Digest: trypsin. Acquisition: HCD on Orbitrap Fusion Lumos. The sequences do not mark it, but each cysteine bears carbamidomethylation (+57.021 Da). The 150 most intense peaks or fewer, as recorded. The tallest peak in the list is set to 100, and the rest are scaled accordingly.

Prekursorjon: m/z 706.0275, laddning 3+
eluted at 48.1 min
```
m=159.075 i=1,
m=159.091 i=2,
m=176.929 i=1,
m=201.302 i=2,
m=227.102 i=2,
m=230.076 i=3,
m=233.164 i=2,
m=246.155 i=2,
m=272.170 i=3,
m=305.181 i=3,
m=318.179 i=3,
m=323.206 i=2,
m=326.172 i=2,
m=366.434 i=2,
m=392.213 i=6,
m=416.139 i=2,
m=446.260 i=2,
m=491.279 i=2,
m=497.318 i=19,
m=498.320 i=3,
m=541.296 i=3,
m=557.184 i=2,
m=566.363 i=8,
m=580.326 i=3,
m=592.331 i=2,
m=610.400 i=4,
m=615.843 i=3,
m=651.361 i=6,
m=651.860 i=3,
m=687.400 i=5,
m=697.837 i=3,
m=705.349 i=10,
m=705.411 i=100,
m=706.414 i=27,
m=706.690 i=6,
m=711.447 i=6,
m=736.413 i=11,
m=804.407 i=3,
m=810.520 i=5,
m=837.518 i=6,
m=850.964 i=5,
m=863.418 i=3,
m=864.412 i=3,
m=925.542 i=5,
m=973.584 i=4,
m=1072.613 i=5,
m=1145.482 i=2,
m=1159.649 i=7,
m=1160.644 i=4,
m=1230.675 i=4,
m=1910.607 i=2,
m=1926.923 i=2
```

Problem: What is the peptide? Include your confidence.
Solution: ADNDGTAGLAASFDVTIPKPR (prob. 99%)

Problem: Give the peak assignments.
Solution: a2 at 159.075; internal-DN at 230.076; y2 at 272.170; internal-PKP at 323.206; b4 at 416.139; y4 at 497.318; y4 M+1 at 498.320; b6-NH3 at 557.184; y10++ at 580.326; y5 at 610.400; y11++ at 615.843; y12++ at 651.361; y12++ M+1 at 651.860; y6 at 711.447; y14++ at 736.413; y7 at 810.520; y17++ at 850.964; y8 at 925.542; y9 at 1072.613; y10 at 1159.649; y10 M+1 at 1160.644; y11 at 1230.675

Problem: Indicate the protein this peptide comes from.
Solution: ABC transporter ATP-binding protein (MSMEI_0536, I7FWK9), residues 212 to 232.

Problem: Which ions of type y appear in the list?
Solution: y2, y4, y5, y6, y7, y8, y9, y10, y11, y12, y14 and y17.

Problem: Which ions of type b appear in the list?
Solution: b4.